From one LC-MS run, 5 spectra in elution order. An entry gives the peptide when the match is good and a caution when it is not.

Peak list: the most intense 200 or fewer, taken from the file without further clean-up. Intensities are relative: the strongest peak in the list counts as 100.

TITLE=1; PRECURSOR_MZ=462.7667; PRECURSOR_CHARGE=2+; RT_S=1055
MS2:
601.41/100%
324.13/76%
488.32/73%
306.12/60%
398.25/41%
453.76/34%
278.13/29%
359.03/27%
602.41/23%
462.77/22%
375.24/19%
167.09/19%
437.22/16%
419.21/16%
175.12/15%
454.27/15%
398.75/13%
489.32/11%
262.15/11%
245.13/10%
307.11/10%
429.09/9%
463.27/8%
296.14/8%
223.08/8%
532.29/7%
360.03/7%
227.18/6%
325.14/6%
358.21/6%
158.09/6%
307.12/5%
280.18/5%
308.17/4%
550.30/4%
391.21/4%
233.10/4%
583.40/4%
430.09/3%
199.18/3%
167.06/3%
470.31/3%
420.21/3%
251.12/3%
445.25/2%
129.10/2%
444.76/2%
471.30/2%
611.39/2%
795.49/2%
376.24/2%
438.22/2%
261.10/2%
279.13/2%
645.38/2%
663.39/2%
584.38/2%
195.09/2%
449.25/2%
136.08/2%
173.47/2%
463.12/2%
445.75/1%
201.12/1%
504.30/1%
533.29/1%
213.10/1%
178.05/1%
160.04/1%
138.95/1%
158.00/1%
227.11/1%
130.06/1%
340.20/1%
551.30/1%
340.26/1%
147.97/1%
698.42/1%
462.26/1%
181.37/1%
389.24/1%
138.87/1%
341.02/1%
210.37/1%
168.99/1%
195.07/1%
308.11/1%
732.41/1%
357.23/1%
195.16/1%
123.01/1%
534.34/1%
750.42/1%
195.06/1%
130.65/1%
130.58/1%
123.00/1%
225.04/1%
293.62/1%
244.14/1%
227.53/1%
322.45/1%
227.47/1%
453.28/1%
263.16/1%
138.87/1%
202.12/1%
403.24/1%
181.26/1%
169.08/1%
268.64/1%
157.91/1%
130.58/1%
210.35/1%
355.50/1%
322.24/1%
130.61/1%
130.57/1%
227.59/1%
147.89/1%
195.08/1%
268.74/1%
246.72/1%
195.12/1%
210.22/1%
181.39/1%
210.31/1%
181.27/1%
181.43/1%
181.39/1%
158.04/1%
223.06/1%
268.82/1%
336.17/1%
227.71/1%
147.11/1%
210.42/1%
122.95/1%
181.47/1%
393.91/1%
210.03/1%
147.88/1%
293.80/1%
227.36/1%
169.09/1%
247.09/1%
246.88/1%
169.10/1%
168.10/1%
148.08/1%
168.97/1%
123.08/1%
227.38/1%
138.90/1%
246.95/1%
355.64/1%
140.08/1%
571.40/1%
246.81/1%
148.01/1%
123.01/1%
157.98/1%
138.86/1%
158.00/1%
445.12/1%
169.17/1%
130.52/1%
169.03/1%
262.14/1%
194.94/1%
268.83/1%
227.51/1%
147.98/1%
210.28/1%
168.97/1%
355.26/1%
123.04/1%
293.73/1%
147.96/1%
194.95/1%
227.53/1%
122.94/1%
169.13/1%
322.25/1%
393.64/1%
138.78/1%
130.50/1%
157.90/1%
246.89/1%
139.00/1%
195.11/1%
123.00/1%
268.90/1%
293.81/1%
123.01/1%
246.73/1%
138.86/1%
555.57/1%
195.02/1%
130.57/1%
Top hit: EH[Carbamidomethyl]ILLSR
Estimated confidence: favoured
Measured neutral mass: 923.519 Da
Explained peaks: 601.41 [y5], 324.13 [b2], 488.32 [y4], 306.12 [b2-H2O], 398.25 [y6²⁺], 453.76 [p-H2O²⁺], 602.41 [y5 isotope], 462.77 [p²⁺], 375.24 [y3], 437.22 [b3], 419.21 [b3-H2O], 175.12 [y1], 454.27 [p-H2O²⁺ isotope], 398.75 [y6²⁺ isotope], 489.32 [y4 isotope], 262.15 [y2], 245.13 [y2-NH3], 463.27 [p²⁺ isotope], 296.14 [a2], 532.29 [b4-H2O], 227.18 [int. IL], 325.14 [b2 isotope], 358.21 [y3-NH3], 158.09 [y1-NH3], 307.12 [b2-H2O isotope], 280.18 [int. H[Carbamidomethyl]I-CO], 308.17 [int. H[Carbamidomethyl]I], 550.30 [b4], 583.40 [y5-H2O], 199.18 [int. IL-CO], 470.31 [y4-H2O], 420.21 [b3-H2O isotope], 471.30 [y4-NH3], 795.49 [y6], 376.24 [y3 isotope], 438.22 [b3 isotope], 645.38 [b5-H2O], 663.39 [b5], 584.38 [y5-NH3], 201.12 [int. LS], 533.29 [b4-H2O isotope], 551.30 [b4 isotope], 340.26 [int. ILL], 389.24 [y6-H2O²⁺], 732.41 [b6-H2O], 357.23 [y3-H2O], 534.34 [int. H[Carbamidomethyl]ILL], 750.42 [b6], 244.14 [y2-H2O], 263.16 [y2 isotope]

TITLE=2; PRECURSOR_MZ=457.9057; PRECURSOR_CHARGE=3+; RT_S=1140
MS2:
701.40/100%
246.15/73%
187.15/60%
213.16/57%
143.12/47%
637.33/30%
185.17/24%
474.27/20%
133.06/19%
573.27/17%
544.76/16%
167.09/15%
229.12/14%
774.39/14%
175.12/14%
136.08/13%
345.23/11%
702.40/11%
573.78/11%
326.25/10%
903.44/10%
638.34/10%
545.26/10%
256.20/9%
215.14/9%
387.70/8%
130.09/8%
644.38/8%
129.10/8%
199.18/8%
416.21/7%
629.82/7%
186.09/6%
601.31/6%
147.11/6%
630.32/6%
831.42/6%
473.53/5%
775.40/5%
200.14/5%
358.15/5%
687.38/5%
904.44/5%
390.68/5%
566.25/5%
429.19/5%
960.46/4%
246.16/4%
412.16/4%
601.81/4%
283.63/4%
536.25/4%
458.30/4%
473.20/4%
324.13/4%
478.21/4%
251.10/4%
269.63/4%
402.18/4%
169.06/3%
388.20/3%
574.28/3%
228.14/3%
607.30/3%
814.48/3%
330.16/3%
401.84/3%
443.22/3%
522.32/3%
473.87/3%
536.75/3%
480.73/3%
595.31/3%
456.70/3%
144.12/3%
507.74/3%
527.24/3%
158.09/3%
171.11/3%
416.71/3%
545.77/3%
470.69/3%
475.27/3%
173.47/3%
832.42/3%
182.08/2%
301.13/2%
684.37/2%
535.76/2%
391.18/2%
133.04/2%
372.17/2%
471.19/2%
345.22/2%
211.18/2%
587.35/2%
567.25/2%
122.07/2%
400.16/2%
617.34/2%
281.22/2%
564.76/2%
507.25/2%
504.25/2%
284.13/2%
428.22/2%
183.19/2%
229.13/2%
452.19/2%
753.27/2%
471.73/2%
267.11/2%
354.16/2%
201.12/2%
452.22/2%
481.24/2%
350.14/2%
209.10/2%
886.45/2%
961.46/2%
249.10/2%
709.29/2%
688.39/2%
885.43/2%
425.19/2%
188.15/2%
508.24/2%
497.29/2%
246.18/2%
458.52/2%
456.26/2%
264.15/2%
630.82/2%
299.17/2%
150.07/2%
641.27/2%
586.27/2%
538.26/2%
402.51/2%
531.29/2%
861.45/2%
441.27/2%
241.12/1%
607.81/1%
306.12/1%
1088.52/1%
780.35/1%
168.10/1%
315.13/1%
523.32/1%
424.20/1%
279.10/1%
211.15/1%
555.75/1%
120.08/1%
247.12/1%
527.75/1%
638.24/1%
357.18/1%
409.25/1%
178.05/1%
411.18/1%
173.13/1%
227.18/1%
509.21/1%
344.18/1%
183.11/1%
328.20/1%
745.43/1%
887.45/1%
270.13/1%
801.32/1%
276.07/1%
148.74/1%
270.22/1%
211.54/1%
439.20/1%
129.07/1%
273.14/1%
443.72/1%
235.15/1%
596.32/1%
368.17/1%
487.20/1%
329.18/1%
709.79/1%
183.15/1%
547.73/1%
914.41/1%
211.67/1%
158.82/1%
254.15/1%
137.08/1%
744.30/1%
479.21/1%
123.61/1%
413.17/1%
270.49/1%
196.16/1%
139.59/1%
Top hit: [Carbamidomethyl]-ILGQEHYEVAR
Estimated confidence: favoured
Next best: ILGQEH[Carbamidomethyl]YEVAR, outside chance
Measured neutral mass: 1370.695 Da
Explained peaks (best match): 143.12 [a1], 637.33 [y5], 474.27 [y4], 544.76 [y9²⁺], 774.39 [y6], 175.12 [y1], 136.08 [imm. Y], 345.23 [y3], 903.44 [y7], 638.34 [y5 isotope], 545.26 [y9²⁺ isotope], 256.20 [a2], 387.70 [y6²⁺], 601.31 [y10²⁺], 775.40 [y6 isotope], 904.44 [y7 isotope], 246.16 [y2], 601.81 [y10²⁺ isotope], 536.25 [y9-NH3²⁺], 388.20 [y6²⁺ isotope], 443.22 [y7-H2O²⁺], 536.75 [y9-NH3²⁺ isotope], 144.12 [a1 isotope], 507.74 [y8-NH3²⁺], 158.09 [y1-NH3], 171.11 [b1], 545.77 [y9²⁺ 2nd isotope], 475.27 [y4 isotope], 535.76 [y9-H2O²⁺], 507.25 [y8-H2O²⁺], 428.22 [int. LGQE], 229.13 [y2-NH3], 452.19 [int. GQEH], 452.22 [y7²⁺], 885.43 [y7-H2O], 508.24 [y8-NH3²⁺ isotope], 456.26 [y4-H2O], 299.17 [int. LGQ], 1088.52 [y9], 315.13 [int. GQE], 328.20 [y3-NH3], 443.72 [y7-H2O²⁺ isotope], 137.08 [imm. Y isotope]

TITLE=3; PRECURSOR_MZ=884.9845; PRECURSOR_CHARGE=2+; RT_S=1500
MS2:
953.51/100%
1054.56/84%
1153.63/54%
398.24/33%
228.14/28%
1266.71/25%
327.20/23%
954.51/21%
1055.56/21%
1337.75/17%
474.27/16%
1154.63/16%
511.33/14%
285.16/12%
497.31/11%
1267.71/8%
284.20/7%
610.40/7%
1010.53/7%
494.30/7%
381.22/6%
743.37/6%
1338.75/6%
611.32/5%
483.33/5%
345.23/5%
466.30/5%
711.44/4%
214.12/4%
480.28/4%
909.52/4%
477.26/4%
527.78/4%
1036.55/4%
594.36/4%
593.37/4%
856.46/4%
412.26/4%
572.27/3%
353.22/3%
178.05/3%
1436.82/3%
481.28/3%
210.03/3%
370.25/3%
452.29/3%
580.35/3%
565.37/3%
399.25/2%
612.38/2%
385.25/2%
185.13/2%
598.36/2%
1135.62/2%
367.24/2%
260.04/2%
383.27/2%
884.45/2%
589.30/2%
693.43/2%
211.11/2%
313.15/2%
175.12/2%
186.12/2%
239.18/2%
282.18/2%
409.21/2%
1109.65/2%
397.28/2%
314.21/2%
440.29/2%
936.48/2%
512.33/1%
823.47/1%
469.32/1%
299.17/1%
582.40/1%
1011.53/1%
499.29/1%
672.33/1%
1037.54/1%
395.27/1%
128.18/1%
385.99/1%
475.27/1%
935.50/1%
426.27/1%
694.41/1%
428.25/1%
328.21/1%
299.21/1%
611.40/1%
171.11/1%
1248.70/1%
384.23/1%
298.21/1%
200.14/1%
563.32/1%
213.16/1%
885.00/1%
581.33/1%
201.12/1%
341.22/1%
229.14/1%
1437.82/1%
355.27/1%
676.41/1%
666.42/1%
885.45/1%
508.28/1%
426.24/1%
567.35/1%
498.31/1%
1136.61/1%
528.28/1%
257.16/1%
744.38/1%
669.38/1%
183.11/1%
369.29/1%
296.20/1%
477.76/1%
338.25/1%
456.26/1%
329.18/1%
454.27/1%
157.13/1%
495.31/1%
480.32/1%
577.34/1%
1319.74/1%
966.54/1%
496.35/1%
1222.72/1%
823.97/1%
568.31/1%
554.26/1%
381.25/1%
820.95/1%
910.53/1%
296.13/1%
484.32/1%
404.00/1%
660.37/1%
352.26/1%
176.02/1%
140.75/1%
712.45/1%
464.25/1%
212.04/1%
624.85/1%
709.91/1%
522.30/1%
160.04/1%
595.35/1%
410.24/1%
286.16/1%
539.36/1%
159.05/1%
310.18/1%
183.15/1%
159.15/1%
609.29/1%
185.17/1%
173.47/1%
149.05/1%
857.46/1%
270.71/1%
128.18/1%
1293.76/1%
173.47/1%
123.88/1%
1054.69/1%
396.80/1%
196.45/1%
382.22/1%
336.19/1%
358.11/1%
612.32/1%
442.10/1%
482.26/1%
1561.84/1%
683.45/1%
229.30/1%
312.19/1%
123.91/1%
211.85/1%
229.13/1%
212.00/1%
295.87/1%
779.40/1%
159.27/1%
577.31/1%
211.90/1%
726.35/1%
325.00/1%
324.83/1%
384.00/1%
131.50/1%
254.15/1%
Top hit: unidentified
Measured neutral mass: 1767.954 Da

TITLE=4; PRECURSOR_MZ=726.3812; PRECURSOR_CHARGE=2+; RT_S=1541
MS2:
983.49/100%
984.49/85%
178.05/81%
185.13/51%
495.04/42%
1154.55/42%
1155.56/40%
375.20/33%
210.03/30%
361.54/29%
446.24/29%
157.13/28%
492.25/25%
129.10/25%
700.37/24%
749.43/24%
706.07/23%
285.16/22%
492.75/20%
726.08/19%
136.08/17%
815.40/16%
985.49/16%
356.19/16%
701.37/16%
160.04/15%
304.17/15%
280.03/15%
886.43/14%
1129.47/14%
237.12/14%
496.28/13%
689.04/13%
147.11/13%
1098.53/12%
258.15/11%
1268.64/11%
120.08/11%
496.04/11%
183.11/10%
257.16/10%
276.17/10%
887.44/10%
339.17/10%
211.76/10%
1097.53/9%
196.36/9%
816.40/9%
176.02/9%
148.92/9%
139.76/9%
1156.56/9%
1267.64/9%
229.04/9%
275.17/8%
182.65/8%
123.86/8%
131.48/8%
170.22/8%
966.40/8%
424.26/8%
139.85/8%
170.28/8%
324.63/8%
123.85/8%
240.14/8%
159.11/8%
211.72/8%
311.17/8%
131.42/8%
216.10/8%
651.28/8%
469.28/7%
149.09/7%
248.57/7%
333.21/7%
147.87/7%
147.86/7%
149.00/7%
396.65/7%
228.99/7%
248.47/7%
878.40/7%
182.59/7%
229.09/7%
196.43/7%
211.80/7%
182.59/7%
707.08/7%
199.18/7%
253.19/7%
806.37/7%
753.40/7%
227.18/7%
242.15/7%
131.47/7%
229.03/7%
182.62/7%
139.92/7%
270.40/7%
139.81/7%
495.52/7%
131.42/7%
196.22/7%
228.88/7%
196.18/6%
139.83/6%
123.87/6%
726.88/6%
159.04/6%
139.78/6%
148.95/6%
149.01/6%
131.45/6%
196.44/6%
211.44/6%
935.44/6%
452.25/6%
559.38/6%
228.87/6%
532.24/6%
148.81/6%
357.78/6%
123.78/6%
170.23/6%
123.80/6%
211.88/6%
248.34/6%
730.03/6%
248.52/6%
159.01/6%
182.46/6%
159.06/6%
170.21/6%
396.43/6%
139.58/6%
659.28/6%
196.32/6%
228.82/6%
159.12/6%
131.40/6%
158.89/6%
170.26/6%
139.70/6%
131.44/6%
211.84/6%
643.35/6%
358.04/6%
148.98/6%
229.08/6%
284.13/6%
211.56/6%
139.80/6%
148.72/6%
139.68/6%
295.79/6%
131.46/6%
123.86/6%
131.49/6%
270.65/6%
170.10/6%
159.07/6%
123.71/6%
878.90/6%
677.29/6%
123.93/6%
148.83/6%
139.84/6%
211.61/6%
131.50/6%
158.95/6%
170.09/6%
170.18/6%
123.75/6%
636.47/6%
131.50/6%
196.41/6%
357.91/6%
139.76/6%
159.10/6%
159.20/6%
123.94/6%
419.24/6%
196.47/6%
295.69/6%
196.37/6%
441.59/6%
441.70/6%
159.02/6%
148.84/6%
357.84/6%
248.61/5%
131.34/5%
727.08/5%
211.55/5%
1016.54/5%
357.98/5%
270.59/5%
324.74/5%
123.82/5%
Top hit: IAIGNPADGFYSVK
Estimated confidence: secure
Elemental formula: C67H102N16O20
Calculated monoisotopic mass: 1450.7456 Da
Precursor mass error: +1.5 ppm
Measured neutral mass: 1450.748 Da
Explained peaks: 983.49 [y9], 984.49 [y9 isotope], 185.13 [b2], 1154.55 [y11], 1155.56 [y11 isotope], 157.13 [a2], 492.25 [y9²⁺], 129.10 [y1-H2O], 700.37 [y6], 285.16 [int. IGN], 492.75 [y9²⁺ isotope], 136.08 [imm. Y], 815.40 [y7], 985.49 [y9 2nd isotope], 356.19 [int. AIGN], 701.37 [y6 isotope], 886.43 [y8], 496.28 [y4], 147.11 [y1], 1098.53 [y10 isotope], 1268.64 [y12 isotope], 120.08 [imm. F], 887.44 [y8 isotope], 1097.53 [y10], 816.40 [y7 isotope], 1156.56 [y11 2nd isotope], 1267.64 [y12], 651.28 [int. PADGFY], 469.28 [b5], 333.21 [y3], 242.15 [int. AIG], 452.25 [b5-NH3], 643.35 [y5], 284.13 [int. PAD]

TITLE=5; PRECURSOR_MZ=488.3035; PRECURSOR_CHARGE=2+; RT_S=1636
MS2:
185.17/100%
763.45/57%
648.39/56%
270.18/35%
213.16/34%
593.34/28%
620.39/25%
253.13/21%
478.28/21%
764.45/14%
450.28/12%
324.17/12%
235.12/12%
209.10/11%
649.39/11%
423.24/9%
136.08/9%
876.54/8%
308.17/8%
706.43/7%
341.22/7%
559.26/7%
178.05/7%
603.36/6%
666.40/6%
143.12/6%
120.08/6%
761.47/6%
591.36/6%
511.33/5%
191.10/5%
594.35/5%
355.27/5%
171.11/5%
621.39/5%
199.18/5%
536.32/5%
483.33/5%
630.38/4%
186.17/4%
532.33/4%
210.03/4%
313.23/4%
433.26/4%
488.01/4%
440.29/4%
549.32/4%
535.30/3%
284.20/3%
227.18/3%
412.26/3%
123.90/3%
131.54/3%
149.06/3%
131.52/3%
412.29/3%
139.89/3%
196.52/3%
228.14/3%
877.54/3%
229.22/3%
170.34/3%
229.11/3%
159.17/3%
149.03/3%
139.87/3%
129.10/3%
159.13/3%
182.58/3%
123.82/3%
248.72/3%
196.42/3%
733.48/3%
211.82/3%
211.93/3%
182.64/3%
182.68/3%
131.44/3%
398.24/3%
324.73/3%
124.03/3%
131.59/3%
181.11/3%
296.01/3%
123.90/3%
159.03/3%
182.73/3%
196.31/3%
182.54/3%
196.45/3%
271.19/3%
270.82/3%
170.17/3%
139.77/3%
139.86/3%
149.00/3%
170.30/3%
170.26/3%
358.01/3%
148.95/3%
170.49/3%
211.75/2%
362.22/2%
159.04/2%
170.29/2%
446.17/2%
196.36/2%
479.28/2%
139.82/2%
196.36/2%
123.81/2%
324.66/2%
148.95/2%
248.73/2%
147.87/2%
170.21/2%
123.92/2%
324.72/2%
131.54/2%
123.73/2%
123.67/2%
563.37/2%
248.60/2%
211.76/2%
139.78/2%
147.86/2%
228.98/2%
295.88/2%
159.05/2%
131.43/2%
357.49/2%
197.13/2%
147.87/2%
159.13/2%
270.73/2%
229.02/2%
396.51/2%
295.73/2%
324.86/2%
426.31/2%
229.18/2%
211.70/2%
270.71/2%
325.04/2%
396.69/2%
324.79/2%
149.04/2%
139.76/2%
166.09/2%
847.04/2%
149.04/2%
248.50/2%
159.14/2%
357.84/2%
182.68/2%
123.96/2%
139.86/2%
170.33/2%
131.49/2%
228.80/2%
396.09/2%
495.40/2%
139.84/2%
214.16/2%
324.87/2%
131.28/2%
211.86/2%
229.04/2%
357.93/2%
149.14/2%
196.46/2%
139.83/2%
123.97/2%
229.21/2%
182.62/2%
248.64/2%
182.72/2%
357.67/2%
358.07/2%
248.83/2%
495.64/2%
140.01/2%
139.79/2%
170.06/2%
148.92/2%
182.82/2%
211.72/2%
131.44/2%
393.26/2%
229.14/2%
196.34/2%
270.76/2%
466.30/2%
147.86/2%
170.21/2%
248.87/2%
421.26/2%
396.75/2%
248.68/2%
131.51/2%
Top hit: VLGLGLVAHP
Estimated confidence: secure
Elemental formula: C46H78N12O11
Calculated monoisotopic mass: 974.5913 Da
Precursor mass error: +1.2 ppm
Measured neutral mass: 974.592 Da
Explained peaks: 185.17 [a2], 763.45 [y8], 270.18 [b3], 213.16 [b2], 593.34 [y6], 253.13 [y2], 764.45 [y8 isotope], 324.17 [y3], 235.12 [y2-H2O], 209.10 [int. AH], 423.24 [y4], 876.54 [y9], 308.17 [int. VAH], 706.43 [y7], 341.22 [int. LGLG], 143.12 [int. LG-CO], 594.35 [y6 isotope], 171.11 [int. LG], 536.32 [y5], 186.17 [a2 isotope], 440.29 [b5], 284.20 [int. LGL], 412.29 [a5], 228.14 [int. GLG], 877.54 [y9 isotope], 181.11 [int. AH-CO], 214.16 [b2 isotope], 421.26 [int. LVAH]

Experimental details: The sample under study is from Candidatus Kuenenia stuttgartensis. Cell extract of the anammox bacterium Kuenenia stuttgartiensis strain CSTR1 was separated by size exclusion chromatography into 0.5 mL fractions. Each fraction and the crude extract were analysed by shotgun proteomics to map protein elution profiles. Peptides were produced with trypsin as the protease. Spectra were acquired by HCD fragmentation; the instrument was Orbitrap Fusion.